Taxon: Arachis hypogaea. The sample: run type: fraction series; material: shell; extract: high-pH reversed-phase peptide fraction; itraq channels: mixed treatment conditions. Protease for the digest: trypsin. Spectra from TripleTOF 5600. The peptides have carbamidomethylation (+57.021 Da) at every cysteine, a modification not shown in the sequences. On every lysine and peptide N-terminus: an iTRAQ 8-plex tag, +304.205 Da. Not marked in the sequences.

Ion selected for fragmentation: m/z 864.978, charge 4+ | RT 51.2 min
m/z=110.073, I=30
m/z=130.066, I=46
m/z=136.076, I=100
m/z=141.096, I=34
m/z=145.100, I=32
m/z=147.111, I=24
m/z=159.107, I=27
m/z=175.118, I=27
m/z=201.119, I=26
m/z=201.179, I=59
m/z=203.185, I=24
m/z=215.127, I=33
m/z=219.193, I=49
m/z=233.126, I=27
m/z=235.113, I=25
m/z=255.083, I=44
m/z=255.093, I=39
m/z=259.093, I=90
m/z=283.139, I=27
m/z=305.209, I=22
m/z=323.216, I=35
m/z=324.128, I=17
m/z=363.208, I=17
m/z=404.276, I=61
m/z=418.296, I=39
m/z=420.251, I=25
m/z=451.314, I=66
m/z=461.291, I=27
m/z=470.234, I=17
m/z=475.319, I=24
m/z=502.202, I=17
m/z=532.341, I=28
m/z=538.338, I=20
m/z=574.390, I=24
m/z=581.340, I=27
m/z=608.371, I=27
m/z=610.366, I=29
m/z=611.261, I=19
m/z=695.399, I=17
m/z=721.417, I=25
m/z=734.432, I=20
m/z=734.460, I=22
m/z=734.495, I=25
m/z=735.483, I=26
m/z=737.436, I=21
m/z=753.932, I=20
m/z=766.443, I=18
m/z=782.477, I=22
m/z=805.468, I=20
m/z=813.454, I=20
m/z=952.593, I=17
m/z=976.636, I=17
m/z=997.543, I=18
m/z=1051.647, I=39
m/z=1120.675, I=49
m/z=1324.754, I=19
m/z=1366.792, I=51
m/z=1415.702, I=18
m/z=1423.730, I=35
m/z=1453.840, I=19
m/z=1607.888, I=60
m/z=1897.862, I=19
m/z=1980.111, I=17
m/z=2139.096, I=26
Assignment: LNLHGIVSVESATLIEEEEIEIPVSK, highly likely
Modified residues: only the fixed ones | Chemical formula: C140[13C]14H258N36[15N]2O50 | Intensity explained: 29% | Cleavages seen: 12 of 25 | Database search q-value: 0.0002 | Protein: Uncharacterized protein (Ahy_A07g037359, A0A445CIH8) | Taxon: Arachis hypogaea | Residues whose order the peaks leave open: L3-H4, S8-E10, A12-T13, L14-I22, P23-V24
Interpreted peaks: 451.314 y1; 1607.888 b13-H2O; 1366.792 b10; 1120.675 b8-H2O; 418.296 b1; 1051.647 b7; 110.073 immonium H; 610.366 b9-H2O++; 532.341 b2; 420.251 b5++; 305.209 whole tag; 734.460 y4; 782.477 b4; 813.454 b13++; 753.932 b12-H2O++; 538.338 y2; 1453.840 b11; 952.593 b6